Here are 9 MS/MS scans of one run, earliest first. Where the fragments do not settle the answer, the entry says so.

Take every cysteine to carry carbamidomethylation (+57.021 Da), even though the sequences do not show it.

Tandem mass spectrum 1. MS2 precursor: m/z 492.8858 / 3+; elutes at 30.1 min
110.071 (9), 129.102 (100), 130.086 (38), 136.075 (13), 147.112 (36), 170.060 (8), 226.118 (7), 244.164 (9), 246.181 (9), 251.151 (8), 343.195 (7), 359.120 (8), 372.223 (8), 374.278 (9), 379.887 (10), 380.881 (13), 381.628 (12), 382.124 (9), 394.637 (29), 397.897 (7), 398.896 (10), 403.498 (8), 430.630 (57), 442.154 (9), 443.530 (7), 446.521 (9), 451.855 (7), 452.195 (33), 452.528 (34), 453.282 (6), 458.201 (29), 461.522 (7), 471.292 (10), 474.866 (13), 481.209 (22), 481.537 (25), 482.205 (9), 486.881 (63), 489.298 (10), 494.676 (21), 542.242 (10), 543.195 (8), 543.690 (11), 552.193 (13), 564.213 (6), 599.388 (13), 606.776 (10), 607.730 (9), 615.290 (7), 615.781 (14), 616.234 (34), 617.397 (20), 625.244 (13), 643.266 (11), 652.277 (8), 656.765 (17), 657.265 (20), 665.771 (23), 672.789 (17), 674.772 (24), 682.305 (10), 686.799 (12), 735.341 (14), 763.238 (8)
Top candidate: NDQYWDKDKVK with a calcium ion in place of two protons (+37.947 Da) (unlocalised)
Certainty: fairly confident
Source protein: Oligopeptide ABC transporter (Binding lipoprotein) (BATR1942_03350, A0ABM5LUU7); Position in protein: 234-244
What each peak is: 129.102: y1-H2O; 130.086: y1-NH3; 136.075: Imm-Y; 147.112: y1; 246.181: y2; 343.195: int. DKV; 372.223: int. KDK; 374.278: y3; 471.292: y4-H2O; 486.881: precursor-H2O+++; 489.298: y4; 494.676: b7++; 552.193: b8++; 599.388: y5-H2O; 616.234: b9++; 617.397: y5; 656.765: b10-H2O++; 657.265: b10-H2O++ iso1; 665.771: b10++

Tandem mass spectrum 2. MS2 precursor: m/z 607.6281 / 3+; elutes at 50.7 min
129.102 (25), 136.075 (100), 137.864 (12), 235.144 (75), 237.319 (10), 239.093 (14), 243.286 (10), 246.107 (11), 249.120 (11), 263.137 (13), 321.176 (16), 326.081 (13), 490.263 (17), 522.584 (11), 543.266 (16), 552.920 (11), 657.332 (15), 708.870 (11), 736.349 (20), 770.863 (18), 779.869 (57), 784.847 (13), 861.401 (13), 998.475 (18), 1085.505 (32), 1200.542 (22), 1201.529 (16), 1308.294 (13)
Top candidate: VYSGTLDSGSYVRN(deam)SSK
Certainty: fairly confident
Modified residues: deamidation on N14; Formula: C77H121N21O30; Mass error: +2.0 ppm; Intensity explained: 71%; Bonds covered: 6 of 16; Source protein: Elongation factor G (fusA, A0ABN3ZF15); Position in protein: 329-345
What each peak is: 129.102: y1-H2O; 136.075: Imm-Y; 235.144: a2; 246.107: int. SGT; 263.137: b2; 321.176: y3; 543.266: y10++; 736.349: b7; 770.863: y15-H2O++; 779.869: y15++; 861.401: y16++; 998.475: y9; 1085.505: y10; 1200.542: y11

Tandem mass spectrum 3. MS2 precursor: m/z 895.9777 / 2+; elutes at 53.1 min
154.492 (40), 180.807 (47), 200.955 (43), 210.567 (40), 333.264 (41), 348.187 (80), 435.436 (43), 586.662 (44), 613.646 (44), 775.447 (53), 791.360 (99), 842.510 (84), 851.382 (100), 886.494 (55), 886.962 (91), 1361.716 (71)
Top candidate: LNNSTELKDKLWNSK selected as M+1
Certainty: doubtful
What each peak is: 348.187: y3; 775.447: y6; 886.962: precursor-NH3++; 1361.716: y11

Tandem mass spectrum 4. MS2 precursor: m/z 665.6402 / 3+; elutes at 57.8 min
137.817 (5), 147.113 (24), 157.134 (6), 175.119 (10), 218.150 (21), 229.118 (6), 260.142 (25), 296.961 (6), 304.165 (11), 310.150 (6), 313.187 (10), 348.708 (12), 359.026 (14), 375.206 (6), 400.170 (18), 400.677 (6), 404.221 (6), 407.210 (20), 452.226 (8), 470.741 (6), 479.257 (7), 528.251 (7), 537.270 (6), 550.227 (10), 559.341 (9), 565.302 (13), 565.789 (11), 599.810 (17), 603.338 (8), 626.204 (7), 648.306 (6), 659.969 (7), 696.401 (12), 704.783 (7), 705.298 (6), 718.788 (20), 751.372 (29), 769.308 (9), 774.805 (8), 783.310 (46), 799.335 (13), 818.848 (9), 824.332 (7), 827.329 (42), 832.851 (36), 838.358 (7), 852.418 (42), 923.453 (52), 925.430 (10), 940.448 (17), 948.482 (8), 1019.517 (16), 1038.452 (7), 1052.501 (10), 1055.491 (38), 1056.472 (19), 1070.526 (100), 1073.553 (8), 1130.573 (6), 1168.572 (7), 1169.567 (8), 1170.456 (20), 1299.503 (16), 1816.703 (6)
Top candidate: YRDN(deam)NYLDDEHEVIAK
Certainty: fairly confident
Modified residues: deamidation on N4; Formula: C86H127N23O32; Mass error: -1.5 ppm; Intensity explained: 47%; Bonds covered: 11 of 15; Source protein: Spore coat protein E (BATR1942_06320, A0ABM5LWF3); Position in protein: 91-106
What each peak is: 147.113: y1; 218.150: y2; 229.118: int. LD; 348.708: y6++; 404.221: y7-H2O++; 407.210: a3; 470.741: y8++; 479.257: int. HEVI; 528.251: y9++; 550.227: b4; 559.341: y5; 659.969: precursor-NH3+++; 696.401: y6; 718.788: b11++; 774.805: b12-NH3++; 783.310: b12++; 799.335: a6; 824.332: b13-NH3++; 827.329: b6; 832.851: b13++; 923.453: y8-NH3; 1055.491: y9; 1168.572: y10; 1169.567: y10 iso1; 1170.456: b9; 1299.503: b10

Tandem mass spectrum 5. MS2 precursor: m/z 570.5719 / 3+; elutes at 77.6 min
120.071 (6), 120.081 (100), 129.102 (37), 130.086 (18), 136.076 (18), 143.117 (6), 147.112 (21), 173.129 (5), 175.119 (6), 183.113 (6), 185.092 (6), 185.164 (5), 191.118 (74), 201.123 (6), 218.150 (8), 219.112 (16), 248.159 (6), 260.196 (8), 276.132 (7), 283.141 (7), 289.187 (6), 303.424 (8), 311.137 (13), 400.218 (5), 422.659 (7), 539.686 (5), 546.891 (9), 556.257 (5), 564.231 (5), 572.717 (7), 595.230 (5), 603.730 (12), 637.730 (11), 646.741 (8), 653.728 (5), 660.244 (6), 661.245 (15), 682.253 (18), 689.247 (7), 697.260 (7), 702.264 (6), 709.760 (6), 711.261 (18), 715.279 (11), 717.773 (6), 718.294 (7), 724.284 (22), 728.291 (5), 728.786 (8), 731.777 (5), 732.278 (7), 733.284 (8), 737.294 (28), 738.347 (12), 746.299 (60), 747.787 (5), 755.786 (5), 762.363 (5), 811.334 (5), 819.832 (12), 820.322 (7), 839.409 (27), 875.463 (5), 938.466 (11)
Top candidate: AFGIDTSNMSTEEAAK and a calcium ion in place of two protons (+37.947 Da), position not fixed by the fragments
Certainty: fairly confident
Source protein: Choline dehydrogenase (BATR1942_13340, A0ABM5M0C2); Position in protein: 319-334
What each peak is: 120.081: Imm-F; 129.102: y1-H2O; 130.086: y1-NH3; 147.112: y1; 191.118: a2; 201.123: y2-NH3; 218.150: y2; 219.112: b2; 276.132: b3; 289.187: y3; 400.218: y4-H2O; 546.891: y15+++; 603.730: y11++; 661.245: y12++; 737.294: y14-H2O++; 746.299: y14++; 819.832: y15++

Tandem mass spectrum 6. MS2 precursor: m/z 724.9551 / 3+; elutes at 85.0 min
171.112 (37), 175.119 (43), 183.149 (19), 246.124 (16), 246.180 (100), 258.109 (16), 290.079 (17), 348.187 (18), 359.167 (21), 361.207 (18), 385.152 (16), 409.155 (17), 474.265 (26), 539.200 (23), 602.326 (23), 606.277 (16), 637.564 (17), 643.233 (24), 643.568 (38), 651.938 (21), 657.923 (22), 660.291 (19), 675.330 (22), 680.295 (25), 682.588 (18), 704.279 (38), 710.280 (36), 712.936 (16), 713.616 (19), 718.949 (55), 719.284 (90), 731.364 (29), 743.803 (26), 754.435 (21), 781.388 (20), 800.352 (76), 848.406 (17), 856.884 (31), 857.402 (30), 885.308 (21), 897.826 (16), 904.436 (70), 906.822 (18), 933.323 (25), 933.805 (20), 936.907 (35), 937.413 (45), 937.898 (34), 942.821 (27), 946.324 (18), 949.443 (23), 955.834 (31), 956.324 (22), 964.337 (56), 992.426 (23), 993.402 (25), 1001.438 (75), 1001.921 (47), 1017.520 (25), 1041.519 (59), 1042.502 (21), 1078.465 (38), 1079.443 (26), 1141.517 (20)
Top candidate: SDRPWTGYDYDTMADDVK plus a calcium ion in place of two protons (+37.947 Da), site not determined
Certainty: tentative
What each peak is: 246.180: y2; 359.167: b3; 361.207: y3; 409.155: y7++; 539.200: y9-H2O++; 718.949: precursor-H2O+++; 719.284: precursor-H2O+++ iso1; 897.826: b15-H2O++; 906.822: b15++; 964.337: b16++

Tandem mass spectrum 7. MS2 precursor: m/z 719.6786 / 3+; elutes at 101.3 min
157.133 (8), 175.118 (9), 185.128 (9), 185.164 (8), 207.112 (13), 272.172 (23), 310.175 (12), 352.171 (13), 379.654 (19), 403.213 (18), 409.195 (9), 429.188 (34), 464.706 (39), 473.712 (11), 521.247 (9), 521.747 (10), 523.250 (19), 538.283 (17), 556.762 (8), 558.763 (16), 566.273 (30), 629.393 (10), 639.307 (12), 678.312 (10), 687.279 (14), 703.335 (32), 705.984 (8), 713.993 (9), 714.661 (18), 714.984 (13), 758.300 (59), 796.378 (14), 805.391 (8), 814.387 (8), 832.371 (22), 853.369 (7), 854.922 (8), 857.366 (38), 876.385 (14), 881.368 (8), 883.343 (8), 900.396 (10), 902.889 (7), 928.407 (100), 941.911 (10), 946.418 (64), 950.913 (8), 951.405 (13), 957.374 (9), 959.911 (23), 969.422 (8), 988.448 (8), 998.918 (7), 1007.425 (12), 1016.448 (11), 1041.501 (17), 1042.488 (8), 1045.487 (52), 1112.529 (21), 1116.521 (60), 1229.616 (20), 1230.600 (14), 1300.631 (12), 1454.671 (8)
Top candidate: M(ox)LGEE(-h2o)EAVAIAVNEHYMPR
Certainty: doubtful
Not ruled out: M(ox)LGEEE(-h2o)AVAIAVNEHYMPR - doubtful; M(ox)LGE(-h2o)EEAVAIAVNEHYMPR - doubtful
Too few site-determining ions to place the modification firmly.
Source protein: Glycine--tRNA ligase beta subunit (glyS, A0ABM5LYU8); Position in protein: 419-437
What each peak is (first sequence): 157.133: int. AI-CO; 175.118: y1; 185.128: int. AI; 272.172: y2; 352.171: y5++; 403.213: y3; 429.188: b4-H2O; 464.706: y7-H2O++; 473.712: y7++; 523.250: y8++; 558.763: y9++; 566.273: y4; 703.335: y5; 713.993: precursor-NH3+++; 758.300: b7; 796.378: b15++; 832.371: y6; 857.366: b8; 928.407: b9; 946.418: y7; 1041.501: b10; 1045.487: y8; 1112.529: b11; 1116.521: y9; 1229.616: y10; 1300.631: y11; 1454.671: b14

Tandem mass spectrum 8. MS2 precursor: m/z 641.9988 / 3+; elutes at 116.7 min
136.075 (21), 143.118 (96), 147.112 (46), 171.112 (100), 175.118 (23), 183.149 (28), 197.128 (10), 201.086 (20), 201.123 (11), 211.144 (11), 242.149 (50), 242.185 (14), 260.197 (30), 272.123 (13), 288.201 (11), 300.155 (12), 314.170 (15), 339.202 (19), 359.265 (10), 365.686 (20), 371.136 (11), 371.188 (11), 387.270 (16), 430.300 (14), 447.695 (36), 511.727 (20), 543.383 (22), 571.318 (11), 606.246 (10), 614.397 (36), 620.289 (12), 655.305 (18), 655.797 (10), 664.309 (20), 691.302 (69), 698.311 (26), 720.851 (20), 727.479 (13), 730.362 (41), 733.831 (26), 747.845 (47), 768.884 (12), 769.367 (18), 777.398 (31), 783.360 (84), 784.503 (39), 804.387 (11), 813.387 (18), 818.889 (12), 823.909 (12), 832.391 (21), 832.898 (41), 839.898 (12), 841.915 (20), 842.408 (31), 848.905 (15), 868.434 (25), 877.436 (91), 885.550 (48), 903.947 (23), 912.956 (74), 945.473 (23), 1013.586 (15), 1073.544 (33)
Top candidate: VAAELIGSDQLMDLAVLK with a calcium ion in place of two protons (+37.947 Da); the site is not settled
Certainty: fairly confident
Source protein: Membrane serine protease Do (BATR1942_18270, A0ABN3ZEK9); Position in protein: 145-162
What each peak is: 143.118: a2; 147.112: y1; 171.112: b2; 201.086: int. AE; 242.149: b3; 242.185: y2-H2O; 260.197: y2; 272.123: int. AAE; 300.155: int. DLA; 314.170: int. AEL; 359.265: y3; 371.188: b4; 430.300: y4; 543.383: y5; 655.305: y12-H2O++; 655.797: y12-NH3++; 664.309: y12++; 720.851: y13++; 768.884: y14-NH3++; 777.398: y14++; 841.915: y15++; 868.434: y16-H2O++; 877.436: y16++; 903.947: y17-H2O++; 912.956: y17++

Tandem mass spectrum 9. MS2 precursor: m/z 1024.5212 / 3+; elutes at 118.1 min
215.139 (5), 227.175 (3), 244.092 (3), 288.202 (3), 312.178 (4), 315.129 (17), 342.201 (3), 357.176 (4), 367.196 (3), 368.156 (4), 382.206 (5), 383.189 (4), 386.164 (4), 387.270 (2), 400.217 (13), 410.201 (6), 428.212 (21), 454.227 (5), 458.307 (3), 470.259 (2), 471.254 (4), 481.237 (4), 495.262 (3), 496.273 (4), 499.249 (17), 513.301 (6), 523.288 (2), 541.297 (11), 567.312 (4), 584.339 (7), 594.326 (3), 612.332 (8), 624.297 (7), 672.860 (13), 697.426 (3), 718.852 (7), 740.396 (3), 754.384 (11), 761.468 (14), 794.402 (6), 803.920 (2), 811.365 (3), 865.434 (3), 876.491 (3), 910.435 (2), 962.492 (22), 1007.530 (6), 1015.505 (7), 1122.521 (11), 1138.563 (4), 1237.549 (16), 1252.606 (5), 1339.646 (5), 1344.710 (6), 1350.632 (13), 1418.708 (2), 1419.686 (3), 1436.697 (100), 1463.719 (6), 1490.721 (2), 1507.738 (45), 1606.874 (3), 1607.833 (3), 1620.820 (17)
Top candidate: TLIQQLKQEFDYVIIDCPAGIEQGYK selected as M+2
Certainty: fairly confident
Modified residues: only the fixed ones; Formula: C139H217N33O43S; Intensity explained: 31%; Bonds covered: 13 of 25; Source protein: Septum site-determining protein MinD (BATR1942_11760, A0ABN3ZBF1); Position in protein: 105-130
What each peak is: 215.139: b2; 315.129: int. EQG; 342.201: int. IID; 367.196: y3; 428.212: int. GIEQ; 567.312: b5-NH3; 584.339: b5; 624.297: y5; 672.860: b11++; 697.426: b6; 794.402: y7; 803.920: b13++; 865.434: y8; 962.492: y9; 1122.521: y10; 1237.549: y11; 1344.710: b11; 1350.632: y12; 1463.719: y13

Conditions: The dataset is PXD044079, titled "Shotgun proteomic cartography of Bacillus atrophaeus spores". Sample organism: Bacillus atrophaeus ATCC 9372. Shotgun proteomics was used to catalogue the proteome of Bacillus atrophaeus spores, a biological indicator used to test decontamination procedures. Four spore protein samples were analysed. The sample: strain: ATCC 9372; material: spores; extract: SDS-PAGE single band, trypsin digest. The peptides result from digestion with trypsin. Instrument of acquisition: Q Exactive HF.